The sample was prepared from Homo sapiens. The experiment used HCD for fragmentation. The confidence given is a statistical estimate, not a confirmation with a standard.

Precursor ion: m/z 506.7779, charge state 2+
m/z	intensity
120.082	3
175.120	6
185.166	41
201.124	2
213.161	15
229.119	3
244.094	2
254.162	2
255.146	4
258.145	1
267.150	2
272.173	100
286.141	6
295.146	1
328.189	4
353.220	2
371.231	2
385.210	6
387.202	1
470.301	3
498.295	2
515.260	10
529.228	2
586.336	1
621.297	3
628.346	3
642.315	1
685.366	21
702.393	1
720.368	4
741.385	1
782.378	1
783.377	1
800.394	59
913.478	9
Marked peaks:
| m/z | ion |
|---|---|
| 175.120 | y1+ +R |
| 272.173 | y2+ +P |
| 387.202 | y3+ +D |
| 515.260 | y4+ +Q |
| 628.346 | y5+ +I |
| 685.366 | y6+ +G |
| 800.394 | y7+ +D |
| 913.478 | y8+ +L |
| 213.161 | b2+ +VL |
| 328.189 | b3+ +D |
| 385.210 | b4+ +G |
| 498.295 | b5+ +I |
| 741.385 | b7+ +QD |
| 254.162 | y2-H2O+ |
| 255.146 | y2-NH3+ |
| 782.378 | y7-H2O+ |
| 185.166 | a2+ |
| 470.301 | a5+ |
| 201.124 | LD-CO internal |
| 229.119 | LD internal |
| 244.094 | QD internal |
| 286.141 | LDG internal |
ID: VLDGIQDPR - 99%
Error: +6.3 ppm; Explained intensity: 92%; Measured neutral mass: 1011.541 Da; Stretches of unproven order: none